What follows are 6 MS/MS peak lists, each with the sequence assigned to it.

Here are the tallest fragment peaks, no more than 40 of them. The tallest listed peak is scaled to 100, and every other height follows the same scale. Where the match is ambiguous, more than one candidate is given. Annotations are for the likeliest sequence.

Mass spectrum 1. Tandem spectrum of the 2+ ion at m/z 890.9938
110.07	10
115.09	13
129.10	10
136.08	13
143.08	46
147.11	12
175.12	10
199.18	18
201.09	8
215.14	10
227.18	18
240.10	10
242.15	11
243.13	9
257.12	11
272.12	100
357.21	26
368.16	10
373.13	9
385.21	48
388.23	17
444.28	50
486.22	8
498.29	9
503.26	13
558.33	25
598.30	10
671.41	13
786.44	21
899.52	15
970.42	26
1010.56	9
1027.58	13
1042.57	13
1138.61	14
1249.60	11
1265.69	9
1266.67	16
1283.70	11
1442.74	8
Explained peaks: 272.12 -> b3; 444.28 -> y4; 385.21 -> b4; 143.08 -> b2; 357.21 -> a4; 558.33 -> y5; 786.44 -> y7; 227.18 -> int. II; 199.18 -> int. II-CO; 1266.67 -> y11-NH3; 899.52 -> y8; 1138.61 -> y10-NH3; 1027.58 -> y9; 115.09 -> a2; 671.41 -> y6; 147.11 -> y1; 242.15 -> int. IQ; 257.12 -> int. QQ; 1283.70 -> y11; 129.10 -> y1-H2O; 215.14 -> int. EI-CO; 243.13 -> int. EI; 1010.56 -> y9-NH3; 498.29 -> b5; 1265.69 -> y11-H2O; 201.09 -> int. AE
Candidates, best first:
1. AAEIIQQQIDINPTVK: 0.99
Chemical formula: C78H133N21O26
Precursor error: -0.0 ppm
Residues the ladder does not order: P13-V15

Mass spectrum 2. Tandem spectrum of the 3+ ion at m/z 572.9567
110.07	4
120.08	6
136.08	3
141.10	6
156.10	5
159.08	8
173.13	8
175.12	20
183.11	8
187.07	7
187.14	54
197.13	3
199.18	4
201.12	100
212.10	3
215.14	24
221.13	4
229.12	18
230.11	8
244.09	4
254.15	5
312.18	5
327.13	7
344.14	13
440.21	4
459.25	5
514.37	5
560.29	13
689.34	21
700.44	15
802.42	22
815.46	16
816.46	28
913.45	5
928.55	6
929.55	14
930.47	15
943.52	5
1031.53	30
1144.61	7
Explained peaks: 201.12 -> a2; 187.14 -> int. TL-CO; 1031.53 -> y8; 215.14 -> int. TL; 802.42 -> y6; 689.34 -> y5; 175.12 -> y1; 229.12 -> b2; 930.47 -> y7; 344.14 -> b3; 560.29 -> y4; 230.11 -> int. TQ; 159.08 -> int. GT; 1144.61 -> y9; 187.07 -> int. DA; 120.08 -> Imm-F; 312.18 -> y2; 913.45 -> y7-NH3; 459.25 -> y3; 110.07 -> Imm-H; 244.09 -> int. DAG; 197.13 -> int. TL-H2O; 212.10 -> int. TQ-H2O
Candidates, best first:
1. DLDAGTLTQIETFHR: 0.99
Chemical formula: C74H117N21O26
Precursor error: +0.2 ppm
Residues the ladder does not order: D1-L2, A4-T6

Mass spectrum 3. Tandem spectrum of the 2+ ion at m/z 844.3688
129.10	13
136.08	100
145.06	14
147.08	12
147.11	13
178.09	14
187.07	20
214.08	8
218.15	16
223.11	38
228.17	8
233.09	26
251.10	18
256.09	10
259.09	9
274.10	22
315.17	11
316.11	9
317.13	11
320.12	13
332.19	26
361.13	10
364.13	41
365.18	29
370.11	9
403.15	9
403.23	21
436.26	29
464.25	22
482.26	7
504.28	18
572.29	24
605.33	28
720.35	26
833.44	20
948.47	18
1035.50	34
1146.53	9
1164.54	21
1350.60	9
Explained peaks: 136.08 -> Imm-Y; 223.11 -> a2; 1035.50 -> y10; 605.33 -> y6; 720.35 -> y7; 332.19 -> y3; 233.09 -> b2-H2O; 274.10 -> int. SGE; 403.23 -> y4; 1164.54 -> y11; 187.07 -> int. GE; 833.44 -> y8; 504.28 -> y5; 251.10 -> b2; 948.47 -> y9; 218.15 -> y2; 145.06 -> int. SG; 320.12 -> b3-H2O; 147.11 -> y1; 129.10 -> y1-H2O; 315.17 -> y3-NH3; 256.09 -> int. SGE-H2O; 361.13 -> int. SSGE; 1350.60 -> y13; 403.15 -> int. SGEE; 259.09 -> int. EE; 316.11 -> int. GEE; 1146.53 -> y11-H2O
Candidates, best first:
1. YSSGEESDLDTTANAK: 0.99
Chemical formula: C68H106N18O32
Precursor error: +0.6 ppm
Residues the ladder does not order: Y1-S2, G4-E5

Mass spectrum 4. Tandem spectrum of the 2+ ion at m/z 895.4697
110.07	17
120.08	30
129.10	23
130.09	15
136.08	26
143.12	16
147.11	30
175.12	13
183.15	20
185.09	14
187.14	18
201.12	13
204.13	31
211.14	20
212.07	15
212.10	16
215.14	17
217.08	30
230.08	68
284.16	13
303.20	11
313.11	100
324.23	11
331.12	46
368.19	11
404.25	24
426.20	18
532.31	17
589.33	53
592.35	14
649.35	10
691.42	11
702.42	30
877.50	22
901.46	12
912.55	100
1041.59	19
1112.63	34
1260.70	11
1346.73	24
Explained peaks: 912.55 -> y10; 313.11 -> b3-H2O; 230.08 -> b2; 589.33 -> y7; 331.12 -> b3; 1112.63 -> y12; 204.13 -> y2; 702.42 -> y8; 217.08 -> int. DT; 120.08 -> Imm-F; 147.11 -> y1; 1346.73 -> y14; 404.25 -> y4; 129.10 -> y1-H2O; 183.15 -> int. PI-CO; 211.14 -> int. PI; 1041.59 -> y11; 426.20 -> b4-H2O; 187.14 -> int. TL-CO; 532.31 -> y6; 215.14 -> int. TL; 130.09 -> y1-NH3; 212.07 -> b2-H2O; 201.12 -> int. LS; 324.23 -> int. PII; 303.20 -> y3
Candidates, best first:
1. NDTLSFAEPIIGGATVGK: 0.99
Chemical formula: C79H128N20O27
Precursor error: -0.5 ppm
Residues the ladder does not order: N1-D2, S5-F6, P9-I10, G13-A14

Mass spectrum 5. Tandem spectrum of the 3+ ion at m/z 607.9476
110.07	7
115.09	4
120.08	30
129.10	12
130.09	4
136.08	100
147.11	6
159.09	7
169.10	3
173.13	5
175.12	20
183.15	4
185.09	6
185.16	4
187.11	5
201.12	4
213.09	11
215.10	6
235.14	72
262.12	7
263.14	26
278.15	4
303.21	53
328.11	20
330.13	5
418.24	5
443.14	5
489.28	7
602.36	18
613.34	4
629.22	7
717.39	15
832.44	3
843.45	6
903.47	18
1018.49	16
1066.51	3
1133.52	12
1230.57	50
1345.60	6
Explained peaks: 136.08 -> Imm-Y; 235.14 -> a2; 303.21 -> y2; 1230.57 -> y10; 263.14 -> b2; 328.11 -> int. DDP; 175.12 -> y1; 602.36 -> y5; 903.47 -> y7; 1018.49 -> y8; 717.39 -> y6; 1133.52 -> y9; 213.09 -> int. DP; 629.22 -> int. PDDWD; 159.09 -> Imm-W; 489.28 -> y4; 215.10 -> int. VD; 185.09 -> int. DP-CO; 1345.60 -> y11; 330.13 -> int. VDD; 187.11 -> int. VD-CO; 418.24 -> y3; 443.14 -> int. DDPD
Candidates, best first:
1. VYVDDPDDWDLADKR: 0.99
Chemical formula: C80H116N20O29
Precursor error: -0.4 ppm
Residues the ladder does not order: V1-Y2, V3-D4

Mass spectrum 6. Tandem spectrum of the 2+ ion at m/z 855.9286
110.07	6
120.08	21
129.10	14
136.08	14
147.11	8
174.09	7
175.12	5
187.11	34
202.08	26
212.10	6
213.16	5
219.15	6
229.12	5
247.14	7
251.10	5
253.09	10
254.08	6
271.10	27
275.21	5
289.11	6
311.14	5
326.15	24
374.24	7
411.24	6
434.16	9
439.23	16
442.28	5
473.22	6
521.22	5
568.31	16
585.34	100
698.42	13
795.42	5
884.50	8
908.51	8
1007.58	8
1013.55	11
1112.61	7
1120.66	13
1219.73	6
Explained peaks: 585.34 -> y5; 271.10 -> b3-H2O; 202.08 -> b2; 326.15 -> int. PNN; 120.08 -> Imm-F; 439.23 -> int. IPNN; 568.31 -> y5-NH3; 136.08 -> Imm-Y; 129.10 -> y1-H2O; 698.42 -> y6; 1013.55 -> y8; 434.16 -> b4-H2O; 884.50 -> y7; 147.11 -> y1; 374.24 -> y3; 174.09 -> a2; 1112.61 -> y9; 247.14 -> int. FV; 219.15 -> int. FV-CO; 289.11 -> b3; 212.10 -> int. PN; 229.12 -> int. VE; 311.14 -> int. YF; 251.10 -> int. SY
Candidates, best first:
1. NSSYFVEWIPNNLK: 0.99
Chemical formula: C80H115N19O23
Precursor error: +0.8 ppm
Residues the ladder does not order: N1-S2, Y4-F5, P10-N11, N12-L13

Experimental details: Species in the dataset: Spodoptera frugiperda and Trichoplusia ni. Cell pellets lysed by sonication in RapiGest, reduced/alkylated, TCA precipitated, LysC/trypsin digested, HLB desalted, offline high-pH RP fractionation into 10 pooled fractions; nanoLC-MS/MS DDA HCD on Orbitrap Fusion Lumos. Digested with trypsin. Charge deconvolution was applied to those fragments whose charge was readable.